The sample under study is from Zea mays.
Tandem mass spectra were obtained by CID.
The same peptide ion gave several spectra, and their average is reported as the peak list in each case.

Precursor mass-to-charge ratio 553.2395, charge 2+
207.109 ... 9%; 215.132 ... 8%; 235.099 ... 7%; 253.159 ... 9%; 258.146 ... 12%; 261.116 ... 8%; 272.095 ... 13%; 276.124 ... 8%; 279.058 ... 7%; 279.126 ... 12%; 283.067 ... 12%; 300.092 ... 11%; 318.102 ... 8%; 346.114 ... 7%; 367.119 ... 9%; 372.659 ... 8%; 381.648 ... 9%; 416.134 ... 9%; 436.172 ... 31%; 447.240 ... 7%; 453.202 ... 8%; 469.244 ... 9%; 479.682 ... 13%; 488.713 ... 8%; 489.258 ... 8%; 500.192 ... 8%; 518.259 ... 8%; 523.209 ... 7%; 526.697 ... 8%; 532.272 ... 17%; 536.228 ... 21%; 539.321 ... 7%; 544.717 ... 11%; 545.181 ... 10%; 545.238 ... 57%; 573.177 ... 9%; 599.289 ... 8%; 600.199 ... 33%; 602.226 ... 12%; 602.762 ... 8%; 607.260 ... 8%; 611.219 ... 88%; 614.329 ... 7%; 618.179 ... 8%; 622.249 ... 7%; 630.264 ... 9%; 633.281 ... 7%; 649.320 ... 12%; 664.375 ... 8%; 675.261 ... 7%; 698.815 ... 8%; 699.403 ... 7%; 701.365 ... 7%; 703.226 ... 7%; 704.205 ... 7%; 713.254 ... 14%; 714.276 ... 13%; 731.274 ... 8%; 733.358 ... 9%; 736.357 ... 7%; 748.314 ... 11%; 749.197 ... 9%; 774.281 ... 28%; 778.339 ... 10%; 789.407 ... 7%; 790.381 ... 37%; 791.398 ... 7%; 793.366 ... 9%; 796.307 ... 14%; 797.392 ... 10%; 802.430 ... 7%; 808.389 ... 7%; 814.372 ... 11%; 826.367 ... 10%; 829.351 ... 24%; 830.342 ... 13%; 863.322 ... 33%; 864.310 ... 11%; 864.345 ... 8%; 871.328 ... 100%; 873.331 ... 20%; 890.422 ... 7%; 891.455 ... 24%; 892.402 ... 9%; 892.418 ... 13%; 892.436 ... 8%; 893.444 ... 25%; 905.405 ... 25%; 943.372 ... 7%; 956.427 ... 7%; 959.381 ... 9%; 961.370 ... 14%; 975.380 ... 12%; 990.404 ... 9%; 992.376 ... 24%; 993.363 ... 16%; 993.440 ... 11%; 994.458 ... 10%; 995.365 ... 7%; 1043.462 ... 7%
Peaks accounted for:
| m/z | ion |
|---|---|
| 633.281 | y5 |
| 748.314 | y6 +D |
| 863.322 | y7 +D |
| 992.376 | y8 +E |
| 602.226 | b5 |
| 731.274 | b6 +E |
| 990.404 | b8 +MK |
| 975.380 | y8-NH3 |
| 713.254 | b6-H2O |
| 215.132 | a2 |
| 544.717 | precursor-NH3++ |
| 993.363 | y8 M+1 |
Proposed peptides:
#1 IEDDEEMKP (90%)
Molecular formula: C45H72N10O20S; Theoretical neutral mass: 1104.4645 Da; Bond coverage: 7 of 8; Protein's organism: Zea mays